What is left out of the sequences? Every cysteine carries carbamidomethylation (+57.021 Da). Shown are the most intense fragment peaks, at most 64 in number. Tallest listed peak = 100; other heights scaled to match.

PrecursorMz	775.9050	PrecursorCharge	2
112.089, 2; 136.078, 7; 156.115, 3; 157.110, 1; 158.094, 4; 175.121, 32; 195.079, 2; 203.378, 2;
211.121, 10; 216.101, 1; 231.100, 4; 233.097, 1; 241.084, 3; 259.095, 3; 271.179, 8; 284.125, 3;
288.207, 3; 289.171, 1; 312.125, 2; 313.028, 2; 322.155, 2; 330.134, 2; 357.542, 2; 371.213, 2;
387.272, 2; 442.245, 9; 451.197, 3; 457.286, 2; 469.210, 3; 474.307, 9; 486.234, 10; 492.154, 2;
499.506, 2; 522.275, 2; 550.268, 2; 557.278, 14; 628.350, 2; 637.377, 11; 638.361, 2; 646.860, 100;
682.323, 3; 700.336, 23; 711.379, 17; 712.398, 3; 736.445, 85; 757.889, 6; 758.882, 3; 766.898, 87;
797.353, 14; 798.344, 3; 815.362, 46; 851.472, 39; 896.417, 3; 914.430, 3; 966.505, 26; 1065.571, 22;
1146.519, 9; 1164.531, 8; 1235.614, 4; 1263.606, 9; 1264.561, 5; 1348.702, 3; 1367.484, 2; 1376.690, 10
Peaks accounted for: 736.45 = y(6); 851.47 = y(7); 175.12 = y(1); 966.51 = y(8); 1065.57 = y(9); 637.38 = y(5); 486.23 = internal-RVDD; 474.31 = y(4); 271.18 = y(2)-NH3; 136.08 = imm Y; 158.09 = y(1)-NH3; 288.21 = y(2); 330.13 = internal-VDD; 457.29 = y(4)-NH3; 387.27 = y(3); 112.09 = imm R-NH3; 157.11 = y(1)-H2O
Proposed peptides:
1) QLSRVDDVYSVLR isolated at M+1 (70%)
2) Q[Deamidated]LSRVDDVYSVLR (20%)
Organism: Homo sapiens

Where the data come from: Taxonomy: Homo sapiens. Fragmentation was done with HCD.